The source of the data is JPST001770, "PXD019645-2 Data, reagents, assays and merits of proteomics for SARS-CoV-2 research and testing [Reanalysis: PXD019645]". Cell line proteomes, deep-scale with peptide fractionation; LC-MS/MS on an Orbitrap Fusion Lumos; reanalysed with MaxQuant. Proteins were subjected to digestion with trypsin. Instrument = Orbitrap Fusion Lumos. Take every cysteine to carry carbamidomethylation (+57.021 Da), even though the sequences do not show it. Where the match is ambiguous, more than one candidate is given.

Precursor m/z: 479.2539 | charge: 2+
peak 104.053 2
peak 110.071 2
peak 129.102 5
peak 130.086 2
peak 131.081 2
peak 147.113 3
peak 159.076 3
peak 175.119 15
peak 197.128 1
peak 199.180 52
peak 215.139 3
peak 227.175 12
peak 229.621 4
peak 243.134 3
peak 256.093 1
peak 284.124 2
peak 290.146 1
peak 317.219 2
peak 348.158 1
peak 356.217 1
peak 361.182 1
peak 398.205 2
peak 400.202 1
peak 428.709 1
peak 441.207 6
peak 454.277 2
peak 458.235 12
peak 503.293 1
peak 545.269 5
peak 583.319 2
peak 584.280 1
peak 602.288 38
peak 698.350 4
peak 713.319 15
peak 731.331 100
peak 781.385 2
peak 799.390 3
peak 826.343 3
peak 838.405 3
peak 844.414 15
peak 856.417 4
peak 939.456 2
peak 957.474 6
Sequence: IIEGSPADR
Reliability: 0.99
Other contenders: nothing close
Modifications: none; Formula: C40H68N12O15; Theoretical neutral mass: 956.4927 Da; Error: +0.6 ppm; Share of listed intensity explained: 82%; Bonds covered: 8 of 8; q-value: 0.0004; Residues the ladder does not order: none
What each peak is: y(1) (175.119) | a(2) (199.180) | int. IE-28 (215.139) | b(2) (227.175) | y(4)(2+) (229.621) | int. IE (243.134) | int. PAD (284.124) | y(2) (290.146) | b(3) (356.217) | y(3) (361.182) | y(4)-17 (441.207) | y(4) (458.235) | y(5) (545.269) | y(6)-18 (584.280) | y(6) (602.288) | y(7)-18 (713.319) | y(7) (731.331) | y(8) (844.414)